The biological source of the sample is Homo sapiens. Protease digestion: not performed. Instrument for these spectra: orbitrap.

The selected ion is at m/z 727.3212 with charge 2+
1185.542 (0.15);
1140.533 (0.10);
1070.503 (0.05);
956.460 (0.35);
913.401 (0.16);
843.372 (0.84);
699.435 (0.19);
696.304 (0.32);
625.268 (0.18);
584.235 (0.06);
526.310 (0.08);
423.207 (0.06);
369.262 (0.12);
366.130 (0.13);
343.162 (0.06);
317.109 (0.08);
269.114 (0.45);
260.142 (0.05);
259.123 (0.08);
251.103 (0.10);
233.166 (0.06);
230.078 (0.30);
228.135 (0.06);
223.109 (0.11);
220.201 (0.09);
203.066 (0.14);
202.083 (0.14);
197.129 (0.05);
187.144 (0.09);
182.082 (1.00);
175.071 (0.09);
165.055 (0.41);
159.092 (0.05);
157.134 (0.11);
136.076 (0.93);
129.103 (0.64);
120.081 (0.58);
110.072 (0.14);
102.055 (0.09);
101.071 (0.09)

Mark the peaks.
182.08 is y1 +Y, 269.11 is y2 +S, 260.14 is b2 +KM, 423.21 is b3 +Y, 625.27 is b5 +SD, 696.30 is b6 +A, 843.37 is b7 +F, 956.46 is b8 +L, 1070.50 is b9 +N, 1185.54 is b10 +D, 251.10 is y2-H2O, 366.13 is y3-H2O, 175.07 is SD-CO internal, 202.08 is ND-CO internal, 203.07 is SD internal, 228.14 is LN internal, 230.08 is ND internal, 317.11 is NDS internal, 343.16 is LND internal, 120.08 is immonium F, 136.08 is immonium Y

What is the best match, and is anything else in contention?
KMYSDAFLNDSY, 99%